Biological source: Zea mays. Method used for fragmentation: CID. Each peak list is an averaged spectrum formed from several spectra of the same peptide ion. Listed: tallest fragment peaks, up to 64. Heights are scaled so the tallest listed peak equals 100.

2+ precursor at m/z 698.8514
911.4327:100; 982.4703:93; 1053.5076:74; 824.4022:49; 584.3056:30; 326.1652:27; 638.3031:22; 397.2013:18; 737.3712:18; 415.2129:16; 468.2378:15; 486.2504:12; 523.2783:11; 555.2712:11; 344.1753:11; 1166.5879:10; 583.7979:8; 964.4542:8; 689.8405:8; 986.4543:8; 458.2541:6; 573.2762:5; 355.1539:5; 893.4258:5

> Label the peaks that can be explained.
y(5)+ 523.2783 | y(6)+ +D 638.3031 | y(7)+ +V 737.3712 | y(8)+ +S 824.4022 | y(9)+ +S 911.4327 | y(10)+ +A 982.4703 | y(11)+ +A 1053.5076 | y(12)+ +I 1166.5879 | y(12)++ 583.7979 | b(3)+ +ETI 344.1753 | b(4)+ +A 415.2129 | b(5)+ +A 486.2504 | b(6)+ +S 573.2762 | y(9)-H2O+ 893.4258 | y(10)-H2O+ 964.4542 | b(3)-H2O+ 326.1652 | b(4)-H2O+ 397.2013 | b(5)-H2O+ 468.2378 | b(6)-H2O+ 555.2712 | a(5)+ 458.2541 | precursor-H2O++ 689.8405

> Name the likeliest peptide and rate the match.
ETIAASSVDFTGAK
How sure: 0.99

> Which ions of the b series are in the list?
b3, b4, b5 and b6.

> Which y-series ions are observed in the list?
y5, y6, y7, y8, y9, y10, y11 and y12.

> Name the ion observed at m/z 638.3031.
The identity of the m/z 638.3031 peak is y(6)+: the last 6 residues (DFTGAK), charge 1+.

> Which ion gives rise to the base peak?
What appears at m/z 911.4327 is y(9)+, namely the last 9 residues (SSVDFTGAK), charge 1+.